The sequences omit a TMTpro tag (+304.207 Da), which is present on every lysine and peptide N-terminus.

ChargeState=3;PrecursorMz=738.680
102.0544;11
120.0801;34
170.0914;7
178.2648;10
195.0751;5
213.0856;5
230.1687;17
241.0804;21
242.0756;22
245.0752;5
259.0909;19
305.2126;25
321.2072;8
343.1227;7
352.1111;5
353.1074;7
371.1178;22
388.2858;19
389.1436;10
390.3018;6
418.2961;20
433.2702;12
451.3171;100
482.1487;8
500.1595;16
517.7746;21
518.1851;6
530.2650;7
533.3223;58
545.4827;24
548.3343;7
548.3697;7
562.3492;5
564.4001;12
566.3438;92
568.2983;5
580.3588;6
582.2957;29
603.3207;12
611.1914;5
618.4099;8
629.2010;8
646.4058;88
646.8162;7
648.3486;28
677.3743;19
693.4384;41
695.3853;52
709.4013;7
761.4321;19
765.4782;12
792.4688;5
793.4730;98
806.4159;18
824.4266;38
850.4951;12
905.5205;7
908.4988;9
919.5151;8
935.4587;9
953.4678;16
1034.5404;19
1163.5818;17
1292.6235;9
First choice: IDLFGS[Phospho]DEEEEDK
P(correct): 0.99
Share of listed intensity explained: 65% | Cleavages seen: 10 of 12 | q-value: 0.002 | Precursor neutral mass: 2213.018 Da
Interpreted peaks:
451.3171: y1
793.4730: b4
566.3438: y2
646.4058: b3
533.3223: b2
695.3853: y3
824.4266: y4
120.0801: imm. F
305.2126: cleaved tag
241.0804: int EE-H2O
418.2961: b1
259.0909: int EE
1034.5404: b7-H3PO4
677.3743: y3-H2O
806.4159: y4-H2O
1163.5818: b8-H3PO4
953.4678: y5
765.4782: a4
850.4951: b5
102.0544: imm. E
935.4587: y5-H2O
1292.6235: b9-H3PO4
919.5151: b6-H3PO4
618.4099: a3
548.3343: y2-H2O
390.3018: a1
245.0752: int DE

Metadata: Recorded for this sample: fraction: 5. Peptides were produced with trypsin as the protease. How were the ions fragmented? By HCD.